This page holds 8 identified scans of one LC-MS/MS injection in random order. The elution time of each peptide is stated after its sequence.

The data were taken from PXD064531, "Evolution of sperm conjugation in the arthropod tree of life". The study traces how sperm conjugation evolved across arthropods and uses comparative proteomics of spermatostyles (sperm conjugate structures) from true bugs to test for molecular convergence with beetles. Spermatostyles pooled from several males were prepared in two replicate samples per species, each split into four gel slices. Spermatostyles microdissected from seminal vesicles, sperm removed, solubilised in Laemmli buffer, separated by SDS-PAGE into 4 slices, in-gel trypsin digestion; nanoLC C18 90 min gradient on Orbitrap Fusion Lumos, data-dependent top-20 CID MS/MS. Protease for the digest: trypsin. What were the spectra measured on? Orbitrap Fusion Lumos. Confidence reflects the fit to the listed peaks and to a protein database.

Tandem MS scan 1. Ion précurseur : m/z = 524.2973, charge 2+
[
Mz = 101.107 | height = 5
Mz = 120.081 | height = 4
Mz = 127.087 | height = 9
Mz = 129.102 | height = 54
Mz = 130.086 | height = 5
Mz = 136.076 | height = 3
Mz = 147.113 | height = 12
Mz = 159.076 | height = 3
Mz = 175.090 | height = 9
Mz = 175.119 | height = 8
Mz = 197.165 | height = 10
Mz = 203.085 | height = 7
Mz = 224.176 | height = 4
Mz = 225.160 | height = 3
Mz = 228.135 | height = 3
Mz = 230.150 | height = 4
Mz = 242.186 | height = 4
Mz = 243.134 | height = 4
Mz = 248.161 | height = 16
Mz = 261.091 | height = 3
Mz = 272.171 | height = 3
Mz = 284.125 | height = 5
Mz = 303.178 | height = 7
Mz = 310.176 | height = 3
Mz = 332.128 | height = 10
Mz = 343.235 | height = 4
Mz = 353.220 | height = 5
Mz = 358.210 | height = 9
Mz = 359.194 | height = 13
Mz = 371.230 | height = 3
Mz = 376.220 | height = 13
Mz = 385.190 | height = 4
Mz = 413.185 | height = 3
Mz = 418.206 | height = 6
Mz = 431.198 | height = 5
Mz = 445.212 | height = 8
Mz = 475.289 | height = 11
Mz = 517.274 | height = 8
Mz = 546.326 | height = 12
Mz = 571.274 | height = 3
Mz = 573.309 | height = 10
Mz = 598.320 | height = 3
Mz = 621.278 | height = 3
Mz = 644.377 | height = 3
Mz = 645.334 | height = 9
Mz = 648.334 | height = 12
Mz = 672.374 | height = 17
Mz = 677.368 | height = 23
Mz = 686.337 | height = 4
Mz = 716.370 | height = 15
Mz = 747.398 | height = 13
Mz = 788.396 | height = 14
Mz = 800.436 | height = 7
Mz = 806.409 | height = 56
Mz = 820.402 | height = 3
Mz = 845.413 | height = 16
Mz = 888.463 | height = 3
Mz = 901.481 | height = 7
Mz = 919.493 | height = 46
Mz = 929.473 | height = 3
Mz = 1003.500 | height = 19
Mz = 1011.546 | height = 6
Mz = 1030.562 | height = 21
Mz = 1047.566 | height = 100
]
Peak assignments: y1 = 147.113; y2 = 248.161; y3 = 376.220; y4 = 475.289; y5 = 546.326; y6 = 677.368; y7 = 806.409; y8 = 919.493; b2 = 242.186; b3 = 371.230; b5 = 573.309; b6 = 672.374; b7 = 800.436; b8 = 901.481; y1-H2O = 129.102; y1-NH3 = 130.086; y2-H2O = 230.150; y3-H2O = 358.210; y3-NH3 = 359.194; y7-H2O = 788.396; b2-H2O = 224.176; b2-NH3 = 225.160; b3-H2O = 353.220; a1 = 101.107; a3 = 343.235; a6 = 644.377; internal MA-CO = 175.090; internal MA = 203.085; internal VQ = 228.135; internal LE = 243.134; internal EM = 261.091; internal EMA = 332.128; internal EMAV = 431.198; internal LEMA = 445.212
First choice: KLEMAVQTK
Posterior probability: 99%
Alternatives: none
Recorded at 36.4 min

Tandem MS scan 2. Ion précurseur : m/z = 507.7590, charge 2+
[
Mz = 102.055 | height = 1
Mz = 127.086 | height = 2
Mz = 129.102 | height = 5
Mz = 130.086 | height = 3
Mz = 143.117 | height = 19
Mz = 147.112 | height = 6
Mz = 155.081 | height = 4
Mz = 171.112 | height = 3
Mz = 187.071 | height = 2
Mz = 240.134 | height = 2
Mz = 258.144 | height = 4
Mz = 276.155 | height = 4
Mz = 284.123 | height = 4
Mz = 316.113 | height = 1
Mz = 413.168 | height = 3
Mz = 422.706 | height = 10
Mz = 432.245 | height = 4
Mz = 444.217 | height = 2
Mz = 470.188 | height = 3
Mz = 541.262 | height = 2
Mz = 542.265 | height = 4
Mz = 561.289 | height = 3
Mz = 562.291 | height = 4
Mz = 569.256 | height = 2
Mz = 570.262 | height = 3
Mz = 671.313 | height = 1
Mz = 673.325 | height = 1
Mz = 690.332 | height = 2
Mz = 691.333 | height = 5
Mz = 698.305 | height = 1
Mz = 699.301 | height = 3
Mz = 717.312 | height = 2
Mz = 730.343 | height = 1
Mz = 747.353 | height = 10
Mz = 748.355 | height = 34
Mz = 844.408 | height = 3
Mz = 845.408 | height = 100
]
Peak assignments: y1 = 147.112; y2 = 276.155; y4 = 432.245; y5 = 561.289; y6 = 690.332; y7 = 747.353; y8 = 844.408; y8 2+ = 422.706; b2 = 171.112; y1-H2O = 129.102; y1-NH3 = 130.086; y2-H2O = 258.144; a2 = 143.117; internal PGE = 284.123; internal GEE = 316.113; internal PGEE = 413.168; internal PGEEG = 470.188; internal PGEEGV = 569.256; immonium E = 102.055
First choice: GIPGEEGVEK
Posterior probability: 99%
Alternatives: none
Recorded at 41.1 min

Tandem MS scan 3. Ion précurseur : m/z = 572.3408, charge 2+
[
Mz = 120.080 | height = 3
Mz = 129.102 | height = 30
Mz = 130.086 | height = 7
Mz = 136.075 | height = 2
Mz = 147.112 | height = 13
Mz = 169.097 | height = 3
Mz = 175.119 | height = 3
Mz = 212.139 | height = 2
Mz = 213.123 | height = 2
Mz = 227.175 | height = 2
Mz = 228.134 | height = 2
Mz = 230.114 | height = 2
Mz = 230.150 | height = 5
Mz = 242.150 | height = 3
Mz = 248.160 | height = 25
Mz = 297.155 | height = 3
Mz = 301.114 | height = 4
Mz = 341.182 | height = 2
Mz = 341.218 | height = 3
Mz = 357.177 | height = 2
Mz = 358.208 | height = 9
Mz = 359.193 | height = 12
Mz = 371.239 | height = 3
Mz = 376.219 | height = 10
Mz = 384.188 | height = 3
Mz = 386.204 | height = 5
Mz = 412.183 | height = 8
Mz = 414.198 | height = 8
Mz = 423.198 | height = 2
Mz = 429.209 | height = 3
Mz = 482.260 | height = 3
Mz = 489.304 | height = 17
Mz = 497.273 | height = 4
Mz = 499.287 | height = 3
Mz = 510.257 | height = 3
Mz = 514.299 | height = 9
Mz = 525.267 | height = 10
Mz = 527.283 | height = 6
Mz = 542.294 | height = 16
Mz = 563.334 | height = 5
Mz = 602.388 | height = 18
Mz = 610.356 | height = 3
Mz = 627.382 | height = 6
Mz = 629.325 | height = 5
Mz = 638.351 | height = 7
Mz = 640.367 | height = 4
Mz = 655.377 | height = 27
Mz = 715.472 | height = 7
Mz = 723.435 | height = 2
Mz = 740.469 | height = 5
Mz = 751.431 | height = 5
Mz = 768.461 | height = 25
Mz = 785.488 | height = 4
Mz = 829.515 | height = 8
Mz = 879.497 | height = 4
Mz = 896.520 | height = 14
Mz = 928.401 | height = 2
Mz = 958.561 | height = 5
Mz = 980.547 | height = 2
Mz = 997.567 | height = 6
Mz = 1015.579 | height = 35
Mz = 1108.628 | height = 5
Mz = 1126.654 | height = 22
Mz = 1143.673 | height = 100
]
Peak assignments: y1 = 147.112; y2 = 248.160; y3 = 376.219; y4 = 489.304; y5 = 602.388; y6 = 715.472; y7 = 829.515; y8 = 958.561; y9 = 1015.579; b4 = 429.209; b5 = 542.294; b6 = 655.377; b7 = 768.461; b8 = 896.520; b9 = 997.567; b9 2+ = 499.287; y1-H2O = 129.102; y1-NH3 = 130.086; y2-H2O = 230.150; y3-H2O = 358.208; y3-NH3 = 359.193; b2-NH3 = 169.097; b3-H2O = 297.155; b4-NH3 = 412.183; b5-NH3 = 525.267; b6-NH3 = 638.351; b7-NH3 = 751.431; b8-NH3 = 879.497; b9-NH3 = 980.547; a5 = 514.299; a6 = 627.382; a7 = 740.469; precursor-H2O 2+ = 563.334; precursor = 1143.673; internal IL = 227.175; internal NI = 228.134; internal QT = 230.114; internal LQ = 242.150; internal GEN = 301.114; internal NIL = 341.218; internal ENI = 357.177; internal GENI = 414.198
First choice: KGENILLQTK
Posterior probability: 99%
Alternatives: none
Recorded at 44.4 min

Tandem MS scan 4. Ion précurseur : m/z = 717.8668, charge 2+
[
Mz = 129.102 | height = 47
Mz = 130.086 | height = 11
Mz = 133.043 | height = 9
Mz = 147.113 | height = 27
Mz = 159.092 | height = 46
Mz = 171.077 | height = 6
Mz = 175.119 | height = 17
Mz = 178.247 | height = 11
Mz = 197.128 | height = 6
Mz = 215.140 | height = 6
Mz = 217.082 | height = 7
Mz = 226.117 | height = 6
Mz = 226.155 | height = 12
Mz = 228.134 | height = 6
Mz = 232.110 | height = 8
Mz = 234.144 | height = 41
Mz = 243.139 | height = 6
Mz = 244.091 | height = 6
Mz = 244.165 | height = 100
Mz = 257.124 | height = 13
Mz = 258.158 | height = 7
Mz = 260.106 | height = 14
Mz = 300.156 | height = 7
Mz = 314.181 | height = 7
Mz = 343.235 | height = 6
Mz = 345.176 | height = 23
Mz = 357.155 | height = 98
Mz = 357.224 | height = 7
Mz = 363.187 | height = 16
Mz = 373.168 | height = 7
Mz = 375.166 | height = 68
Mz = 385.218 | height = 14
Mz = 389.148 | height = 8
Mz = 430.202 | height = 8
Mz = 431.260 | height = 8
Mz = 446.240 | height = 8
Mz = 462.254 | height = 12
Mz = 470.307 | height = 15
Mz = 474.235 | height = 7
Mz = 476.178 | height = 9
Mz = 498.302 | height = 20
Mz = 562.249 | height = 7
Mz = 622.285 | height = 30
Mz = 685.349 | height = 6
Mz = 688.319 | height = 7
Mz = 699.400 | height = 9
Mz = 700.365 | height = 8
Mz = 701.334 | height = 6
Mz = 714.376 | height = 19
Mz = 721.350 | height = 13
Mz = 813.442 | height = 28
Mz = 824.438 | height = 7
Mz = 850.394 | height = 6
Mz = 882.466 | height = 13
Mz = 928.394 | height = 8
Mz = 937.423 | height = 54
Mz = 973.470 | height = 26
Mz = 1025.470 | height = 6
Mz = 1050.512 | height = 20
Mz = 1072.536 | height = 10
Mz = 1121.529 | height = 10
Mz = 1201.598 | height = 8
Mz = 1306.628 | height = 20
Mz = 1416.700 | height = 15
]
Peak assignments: y1 = 147.113; y2 = 234.144; y3 = 363.187; y4 = 462.254; y5 = 622.285; y6 = 721.350; y7 = 850.394; y8 = 937.423; y9 = 1050.512; y13 = 1306.628; b4 = 314.181; b5 = 385.218; b6 = 498.302; b8 = 714.376; b9 = 813.442; b10 = 973.470; b11 = 1072.536; y1-H2O = 129.102; y1-NH3 = 130.086; y3-H2O = 345.176; b3-NH3 = 226.117; a5 = 357.224; a6 = 470.307; internal GGAA = 257.124; internal EVC(cam) = 389.148; internal SEVC(cam) = 476.178; immonium C(cam) = 133.043
First choice: KGGAAISEVC(cam)VESK
Posterior probability: 99%
Alternatives: none
Recorded at 41.6 min

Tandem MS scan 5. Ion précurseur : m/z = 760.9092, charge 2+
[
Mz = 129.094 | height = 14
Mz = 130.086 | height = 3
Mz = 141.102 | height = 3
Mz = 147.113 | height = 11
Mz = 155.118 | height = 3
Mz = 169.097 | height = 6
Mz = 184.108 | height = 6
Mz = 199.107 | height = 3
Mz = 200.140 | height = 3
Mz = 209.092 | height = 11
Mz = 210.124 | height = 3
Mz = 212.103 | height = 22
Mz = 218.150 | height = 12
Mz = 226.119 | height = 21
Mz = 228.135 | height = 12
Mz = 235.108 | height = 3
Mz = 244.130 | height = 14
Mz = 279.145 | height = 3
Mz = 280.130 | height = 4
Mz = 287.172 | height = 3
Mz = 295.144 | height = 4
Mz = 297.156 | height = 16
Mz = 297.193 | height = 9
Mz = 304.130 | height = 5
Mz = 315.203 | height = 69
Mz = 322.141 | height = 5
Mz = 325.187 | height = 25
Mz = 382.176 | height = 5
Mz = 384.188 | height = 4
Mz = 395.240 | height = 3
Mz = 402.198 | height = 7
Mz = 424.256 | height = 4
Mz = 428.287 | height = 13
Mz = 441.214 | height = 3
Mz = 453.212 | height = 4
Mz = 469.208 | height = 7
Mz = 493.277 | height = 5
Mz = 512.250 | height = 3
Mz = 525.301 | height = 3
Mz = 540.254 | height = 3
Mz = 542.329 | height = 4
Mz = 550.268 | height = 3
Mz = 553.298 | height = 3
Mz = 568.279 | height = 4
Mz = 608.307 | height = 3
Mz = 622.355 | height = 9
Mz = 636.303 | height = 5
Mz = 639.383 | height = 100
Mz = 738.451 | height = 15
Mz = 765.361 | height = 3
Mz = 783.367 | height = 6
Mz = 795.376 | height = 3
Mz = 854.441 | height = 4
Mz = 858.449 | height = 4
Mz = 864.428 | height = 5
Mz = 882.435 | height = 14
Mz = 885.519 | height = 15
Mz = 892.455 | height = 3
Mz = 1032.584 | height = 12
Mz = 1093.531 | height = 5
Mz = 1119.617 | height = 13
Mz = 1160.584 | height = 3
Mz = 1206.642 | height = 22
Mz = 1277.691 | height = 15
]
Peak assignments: y1 = 147.113; y2 = 218.150; y3 = 315.203; y4 = 428.287; y5 = 542.329; y6 = 639.383; y7 = 738.451; y8 = 885.519; y9 = 1032.584; y10 = 1119.617; y11 = 1206.642; y12 = 1277.691; b2 = 244.130; b4 = 402.198; b6 = 636.303; b7 = 783.367; b8 = 882.435; b10 = 1093.531; y1-NH3 = 130.086; y2-H2O = 200.140; y3-H2O = 297.193; y5-NH3 = 525.301; y6-NH3 = 622.355; b2-H2O = 226.119; b3-H2O = 297.156; b4-H2O = 384.188; b7-H2O = 765.361; b8-H2O = 864.428; a3 = 287.172; a6 = 608.307; a8 = 854.441; internal PA-CO = 141.102; internal PA = 169.097; internal PN-CO = 184.108; internal PN = 212.103; internal NL = 228.135; internal SF = 235.108; internal FF = 295.144; internal SSF-H2O = 304.130; internal SSF = 322.141; internal PNL = 325.187; internal SFF = 382.176; internal VPNL = 424.256; internal SSFF = 469.208; internal PNLPA = 493.277
First choice: DKASSFFVPNLPAK
Posterior probability: 99%
Alternatives: none
Recorded at 76.0 min

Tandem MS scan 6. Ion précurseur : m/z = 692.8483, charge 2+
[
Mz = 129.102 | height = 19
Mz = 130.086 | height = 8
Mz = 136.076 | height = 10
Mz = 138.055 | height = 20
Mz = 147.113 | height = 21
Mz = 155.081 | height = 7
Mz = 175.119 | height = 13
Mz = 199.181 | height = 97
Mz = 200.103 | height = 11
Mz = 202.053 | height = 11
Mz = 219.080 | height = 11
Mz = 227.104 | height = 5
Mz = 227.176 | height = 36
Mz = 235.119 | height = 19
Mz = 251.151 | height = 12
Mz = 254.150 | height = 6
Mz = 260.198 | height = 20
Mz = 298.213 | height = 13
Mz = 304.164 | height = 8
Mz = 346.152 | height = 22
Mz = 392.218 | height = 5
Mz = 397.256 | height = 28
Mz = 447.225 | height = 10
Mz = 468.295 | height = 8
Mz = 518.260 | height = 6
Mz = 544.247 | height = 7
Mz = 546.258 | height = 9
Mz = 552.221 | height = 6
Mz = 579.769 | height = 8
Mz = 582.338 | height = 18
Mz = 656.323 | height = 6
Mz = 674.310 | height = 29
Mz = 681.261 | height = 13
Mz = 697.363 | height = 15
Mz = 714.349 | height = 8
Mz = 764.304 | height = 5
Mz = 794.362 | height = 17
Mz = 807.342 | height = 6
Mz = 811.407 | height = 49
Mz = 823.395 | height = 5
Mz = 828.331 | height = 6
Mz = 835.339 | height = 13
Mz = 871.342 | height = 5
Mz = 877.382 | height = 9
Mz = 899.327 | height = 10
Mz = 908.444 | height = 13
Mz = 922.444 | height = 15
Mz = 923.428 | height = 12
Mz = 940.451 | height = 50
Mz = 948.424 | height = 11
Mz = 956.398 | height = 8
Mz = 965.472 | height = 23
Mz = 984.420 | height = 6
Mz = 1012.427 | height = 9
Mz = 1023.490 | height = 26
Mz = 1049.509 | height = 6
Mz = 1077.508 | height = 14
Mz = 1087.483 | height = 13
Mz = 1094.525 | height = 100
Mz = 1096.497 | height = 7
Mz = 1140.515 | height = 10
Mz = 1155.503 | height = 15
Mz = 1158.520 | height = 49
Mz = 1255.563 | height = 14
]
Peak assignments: y1 = 147.113; y2 = 260.198; y3 = 397.256; y4 = 468.295; y5 = 582.338; y6 = 697.363; y7 = 811.407; y8 = 940.451; y9 = 1087.483; y9 2+ = 544.247; y10 = 1158.520; y10 2+ = 579.769; b2 = 227.176; b3 = 298.213; y1-H2O = 129.102; y1-NH3 = 130.086; y8-H2O = 922.444; y8-NH3 = 923.428; y9-CH4SO = 1023.490; y10-CH4SO = 1094.525; y10-H2O = 1140.515; a2 = 199.181; internal AM(ox) = 219.080; internal HL = 251.151
First choice: LIAM(ox)ENDNAHLK
Posterior probability: 99%
Alternatives: none
Recorded at 47.9 min

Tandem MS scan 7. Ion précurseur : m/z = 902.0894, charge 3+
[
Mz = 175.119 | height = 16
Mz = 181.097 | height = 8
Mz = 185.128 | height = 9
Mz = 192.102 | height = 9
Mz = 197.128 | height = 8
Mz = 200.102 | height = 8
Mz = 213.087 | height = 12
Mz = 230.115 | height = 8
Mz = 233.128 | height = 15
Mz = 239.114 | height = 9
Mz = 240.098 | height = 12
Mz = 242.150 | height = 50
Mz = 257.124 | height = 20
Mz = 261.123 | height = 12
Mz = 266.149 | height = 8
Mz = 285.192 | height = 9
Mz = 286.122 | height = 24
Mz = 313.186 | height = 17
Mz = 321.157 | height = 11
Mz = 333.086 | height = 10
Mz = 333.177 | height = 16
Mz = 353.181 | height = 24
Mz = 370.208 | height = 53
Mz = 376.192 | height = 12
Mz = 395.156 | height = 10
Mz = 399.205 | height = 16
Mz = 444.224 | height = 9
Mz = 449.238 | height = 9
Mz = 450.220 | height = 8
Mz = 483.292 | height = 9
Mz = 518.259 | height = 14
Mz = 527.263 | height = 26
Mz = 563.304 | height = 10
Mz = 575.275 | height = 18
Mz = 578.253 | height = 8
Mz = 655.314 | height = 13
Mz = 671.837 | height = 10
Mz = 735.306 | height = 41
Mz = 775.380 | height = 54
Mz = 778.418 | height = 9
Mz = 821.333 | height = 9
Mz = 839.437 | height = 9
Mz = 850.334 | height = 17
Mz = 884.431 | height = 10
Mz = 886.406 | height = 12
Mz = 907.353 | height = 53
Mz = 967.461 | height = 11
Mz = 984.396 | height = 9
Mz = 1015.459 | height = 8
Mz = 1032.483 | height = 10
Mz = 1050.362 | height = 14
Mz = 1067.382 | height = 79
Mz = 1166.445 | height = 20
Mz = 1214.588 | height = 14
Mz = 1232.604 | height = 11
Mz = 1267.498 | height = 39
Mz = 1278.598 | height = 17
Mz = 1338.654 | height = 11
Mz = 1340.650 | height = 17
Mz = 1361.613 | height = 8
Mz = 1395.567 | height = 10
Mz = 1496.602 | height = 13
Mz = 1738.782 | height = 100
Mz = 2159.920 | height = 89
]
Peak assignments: y3 = 333.177; y5 = 518.259; y6 = 575.275; y7 = 735.306; y8 = 850.334; y9 = 907.353; y10 = 1067.382; y11 = 1166.445; y12 = 1267.498; y13 = 1395.567; y14 = 1496.602; b2 = 242.150; b3 = 370.208; b4 = 483.292; b8 = 839.437; y10-NH3 = 1050.362; b3-NH3 = 353.181; internal PGM = 286.122; internal C(cam)GD = 333.086; internal PGMI = 399.205; internal PGMIQ = 527.263
First choice: IQQLAPGMIQQTQTVC(cam)GDC(cam)GGQGEK
Posterior probability: 99%
Alternatives: none
Probably mixed in: AGAIEESLQEPDLDTSK (2+), giving b3 = 200.102; b4 = 313.186; y4 = 450.220; y5 = 563.304; y7 = 775.380; y9 = 1032.483
Recorded at 69.4 min

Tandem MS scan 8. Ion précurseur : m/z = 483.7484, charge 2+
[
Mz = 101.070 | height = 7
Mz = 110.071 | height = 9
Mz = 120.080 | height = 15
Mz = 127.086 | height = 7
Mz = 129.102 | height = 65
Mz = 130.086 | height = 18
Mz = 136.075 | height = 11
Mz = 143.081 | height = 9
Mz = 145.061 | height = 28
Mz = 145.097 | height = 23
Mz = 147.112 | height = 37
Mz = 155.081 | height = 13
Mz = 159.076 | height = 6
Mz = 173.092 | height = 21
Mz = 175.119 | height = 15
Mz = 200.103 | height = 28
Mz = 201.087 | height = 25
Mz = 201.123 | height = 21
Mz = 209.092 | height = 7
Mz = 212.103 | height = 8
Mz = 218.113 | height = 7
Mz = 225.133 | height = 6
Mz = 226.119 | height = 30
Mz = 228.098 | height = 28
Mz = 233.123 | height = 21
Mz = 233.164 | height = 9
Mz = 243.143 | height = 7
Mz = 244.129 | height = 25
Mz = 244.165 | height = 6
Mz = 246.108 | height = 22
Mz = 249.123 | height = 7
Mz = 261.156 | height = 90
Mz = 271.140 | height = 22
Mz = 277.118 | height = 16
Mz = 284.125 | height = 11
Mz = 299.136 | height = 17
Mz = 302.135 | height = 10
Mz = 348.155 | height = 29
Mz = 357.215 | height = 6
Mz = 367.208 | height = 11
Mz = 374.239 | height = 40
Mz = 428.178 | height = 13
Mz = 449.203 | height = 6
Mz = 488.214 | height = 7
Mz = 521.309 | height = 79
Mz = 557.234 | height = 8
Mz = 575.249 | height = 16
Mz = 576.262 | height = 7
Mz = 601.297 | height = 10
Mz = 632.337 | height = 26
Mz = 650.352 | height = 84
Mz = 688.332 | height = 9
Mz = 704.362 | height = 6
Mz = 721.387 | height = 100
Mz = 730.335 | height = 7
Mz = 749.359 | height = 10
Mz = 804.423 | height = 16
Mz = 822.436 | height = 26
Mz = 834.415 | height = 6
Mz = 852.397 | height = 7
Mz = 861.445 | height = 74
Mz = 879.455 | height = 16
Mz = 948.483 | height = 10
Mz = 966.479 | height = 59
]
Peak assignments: y1 = 147.112; y2 = 261.156; y3 = 374.239; y4 = 521.309; y5 = 650.352; y6 = 721.387; y7 = 822.436; y8 = 879.455; b2 = 145.061; b3 = 246.108; y1-H2O = 129.102; y1-NH3 = 130.086; y2-H2O = 243.143; y2-NH3 = 244.129; y3-NH3 = 357.215; y5-H2O = 632.337; y6-NH3 = 704.362; y7-H2O = 804.423; y8-H2O = 861.445; b3-H2O = 228.098; b4-H2O = 299.136; b5-H2O = 428.178; b6-H2O = 575.249; b7-H2O = 688.332; a3 = 218.113; internal TA-CO = 145.097; internal TA-H2O = 155.081; internal GT = 159.076; internal TA = 173.092; internal AE = 201.087; internal EF-CO = 249.123; internal EF = 277.118; internal TAE-H2O = 284.125; internal TAE = 302.135; internal AEF = 348.155; internal TAEF = 449.203; immonium F = 120.080
First choice: SGTAEFLNK
Posterior probability: 99%
Alternatives: none
Recorded at 45.6 min